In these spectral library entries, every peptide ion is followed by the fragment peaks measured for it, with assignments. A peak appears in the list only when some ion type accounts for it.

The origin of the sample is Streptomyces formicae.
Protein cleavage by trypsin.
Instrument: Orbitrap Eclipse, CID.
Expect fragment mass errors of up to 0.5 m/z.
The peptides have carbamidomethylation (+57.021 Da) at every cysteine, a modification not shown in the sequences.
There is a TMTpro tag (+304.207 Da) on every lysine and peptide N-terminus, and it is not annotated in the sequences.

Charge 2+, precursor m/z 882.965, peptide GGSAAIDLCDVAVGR
362.17 7 b(1)
402.25 8 y(4)
501.31 76 y(5)
502.29 5 y(5) iso1
506.28 13 b(3)
577.35 17 b(4)
616.31 10 y(6)
648.37 51 b(5)
761.45 50 b(6)
776.35 9 y(7)
873.93 14 precursor-H2O++
876.53 21 b(7)
889.46 72 y(8)
890.43 8 y(8) iso1
989.59 17 b(8)
1004.45 32 y(9)
1117.59 23 y(10)
1149.55 7 b(9)
1188.62 25 y(11)
1259.63 10 y(12)
1264.65 100 b(10)
1265.52 13 b(10) iso1
1346.74 6 y(13)
1363.70 20 b(11)
1403.72 15 y(14)
1434.78 16 b(12)
1533.78 15 b(13)
1590.70 9 b(14)
Reliability: 99%